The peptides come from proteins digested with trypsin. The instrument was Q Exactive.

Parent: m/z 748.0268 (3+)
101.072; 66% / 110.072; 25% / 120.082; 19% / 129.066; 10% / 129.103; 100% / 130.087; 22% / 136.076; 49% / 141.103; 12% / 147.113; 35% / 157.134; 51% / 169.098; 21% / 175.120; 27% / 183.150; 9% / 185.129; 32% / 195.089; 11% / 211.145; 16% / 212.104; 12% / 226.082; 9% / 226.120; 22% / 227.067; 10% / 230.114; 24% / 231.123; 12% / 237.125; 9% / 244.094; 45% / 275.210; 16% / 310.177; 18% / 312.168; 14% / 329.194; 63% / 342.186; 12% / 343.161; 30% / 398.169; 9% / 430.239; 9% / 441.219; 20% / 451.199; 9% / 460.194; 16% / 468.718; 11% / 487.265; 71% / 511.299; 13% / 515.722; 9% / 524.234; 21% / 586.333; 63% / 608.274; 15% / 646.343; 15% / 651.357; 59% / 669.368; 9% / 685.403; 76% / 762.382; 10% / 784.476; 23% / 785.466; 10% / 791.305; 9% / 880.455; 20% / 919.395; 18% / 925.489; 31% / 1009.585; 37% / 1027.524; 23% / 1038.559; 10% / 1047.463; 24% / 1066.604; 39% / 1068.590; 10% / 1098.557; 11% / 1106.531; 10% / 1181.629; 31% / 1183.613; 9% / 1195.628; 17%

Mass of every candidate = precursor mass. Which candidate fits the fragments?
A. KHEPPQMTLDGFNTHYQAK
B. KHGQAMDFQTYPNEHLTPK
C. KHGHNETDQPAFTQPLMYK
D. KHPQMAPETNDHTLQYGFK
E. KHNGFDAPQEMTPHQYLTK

C, sequence KHGHNETDQPAFTQPLMYK. b and y ions matched: 2 for A, 3 for B, 12 for C, 1 for D and 1 for E.

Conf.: firm, 99%
Identified fragments:
imm Q: 101.072
imm H: 110.072
imm F: 120.082
y1-H2O: 129.103
y1-NH3: 130.087
imm Y: 136.076
y1: 147.113
y2: 310.177
int(PLM): 342.186
b6-H2O²⁺: 343.161
y3: 441.219
b8-H2O²⁺: 451.199
b9-NH3²⁺: 515.722
b9²⁺: 524.234
b11²⁺: 608.274
y5: 651.357
y6-NH3: 762.382
y7: 880.455
b8: 919.395
y8: 1027.524
b9: 1047.463
y9: 1098.557
y10: 1195.628